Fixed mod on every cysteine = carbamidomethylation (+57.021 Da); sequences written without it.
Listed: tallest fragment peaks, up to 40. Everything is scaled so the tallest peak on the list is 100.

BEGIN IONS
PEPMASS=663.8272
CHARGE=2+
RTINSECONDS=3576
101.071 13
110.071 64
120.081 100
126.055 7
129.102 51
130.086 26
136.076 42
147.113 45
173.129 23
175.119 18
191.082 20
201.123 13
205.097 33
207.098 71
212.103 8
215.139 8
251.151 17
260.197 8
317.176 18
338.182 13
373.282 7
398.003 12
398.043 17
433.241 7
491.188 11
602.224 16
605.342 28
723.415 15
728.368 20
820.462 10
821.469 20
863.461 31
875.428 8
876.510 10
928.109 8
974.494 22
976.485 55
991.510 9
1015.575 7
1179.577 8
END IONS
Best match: FGMQNNFDLLK, 99%
Elemental formula: C60H91N15O17S
Precursor error: -3.0 ppm
Bonds covered: 7 of 10
From protein: FHA domain-containing protein (A0A5K4F6Q6)
Residues: 397-407
Neutral mass: 1325.640 Da
Residues the ladder does not order: N5-D8
Peaks accounted for:
101.071 → immonium Q
120.081 → immonium F
129.102 → y1-H2O+
130.086 → y1-NH3+
147.113 → y1+
205.097 → b2+
260.197 → y2+
373.282 → y3+
491.188 → int. NNFD
863.461 → y7+
974.494 → y8-NH3+
991.510 → y8+
1179.577 → y10+

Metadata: Sample from Schistosoma mansoni. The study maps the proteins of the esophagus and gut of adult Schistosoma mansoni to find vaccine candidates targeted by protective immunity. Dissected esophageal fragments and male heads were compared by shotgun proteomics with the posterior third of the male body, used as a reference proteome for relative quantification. Conditions of this sample: material: esophageal fragment; time: adult, 45 days after mouse infection. The digest was prepared with trypsin.